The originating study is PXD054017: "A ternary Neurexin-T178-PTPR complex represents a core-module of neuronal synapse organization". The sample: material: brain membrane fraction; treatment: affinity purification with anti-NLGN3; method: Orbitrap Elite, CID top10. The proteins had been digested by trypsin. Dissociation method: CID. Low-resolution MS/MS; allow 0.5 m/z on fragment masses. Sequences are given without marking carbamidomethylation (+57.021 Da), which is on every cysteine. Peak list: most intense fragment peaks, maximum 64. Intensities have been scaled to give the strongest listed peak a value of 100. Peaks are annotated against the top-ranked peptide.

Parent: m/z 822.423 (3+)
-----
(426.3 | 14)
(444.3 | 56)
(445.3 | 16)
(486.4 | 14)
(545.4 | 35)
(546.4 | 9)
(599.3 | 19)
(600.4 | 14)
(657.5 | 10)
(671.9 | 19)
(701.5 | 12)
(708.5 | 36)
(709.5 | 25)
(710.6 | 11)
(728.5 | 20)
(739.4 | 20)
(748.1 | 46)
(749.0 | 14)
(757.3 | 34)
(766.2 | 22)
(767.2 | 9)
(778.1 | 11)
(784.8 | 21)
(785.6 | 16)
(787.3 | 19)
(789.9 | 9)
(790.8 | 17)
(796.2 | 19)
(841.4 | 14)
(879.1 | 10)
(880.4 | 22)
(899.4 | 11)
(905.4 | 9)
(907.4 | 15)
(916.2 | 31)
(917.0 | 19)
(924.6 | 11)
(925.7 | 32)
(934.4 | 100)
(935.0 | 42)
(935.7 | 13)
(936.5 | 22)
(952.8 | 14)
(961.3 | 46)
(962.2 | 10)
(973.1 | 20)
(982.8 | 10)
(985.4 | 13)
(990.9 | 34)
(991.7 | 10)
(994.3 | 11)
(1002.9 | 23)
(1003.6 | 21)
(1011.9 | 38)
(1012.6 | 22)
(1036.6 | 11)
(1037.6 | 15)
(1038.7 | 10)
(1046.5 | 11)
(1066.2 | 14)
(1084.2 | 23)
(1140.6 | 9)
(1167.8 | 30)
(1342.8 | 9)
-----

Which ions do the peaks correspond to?
y4 444.3; y5 +T 545.4; y6 +Y 708.5; y8 +IN 935.7; y9 +T 1036.6; y14++ 784.8; y15++ +I 841.4; y16++ +E 905.4; y17++ +G 934.4; y18++ +I 990.9; b4 486.4; b5 +I 599.3; b9 1012.6; b10 +K 1140.6; b12 +DS 1342.8; b12++ 671.9; b17++ 961.3; b18++ +T 1011.9; y4-H2O 426.3; y4 isotope 445.3; y5 isotope 546.4

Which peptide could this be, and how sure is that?
GLEWIGEINKDSSTINYTPSLK
Confidence: 0.99
Lower-ranked matches: -

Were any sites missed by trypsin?
Yes, 1; the enzyme did not cut after K10.

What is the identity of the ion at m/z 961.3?
m/z 961.3 is b17++: the first 17 residues (GLEWIGEINKDSSTINY), charge 2+.

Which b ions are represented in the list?
b4, b5, b9, b10, b12, b17 and b18.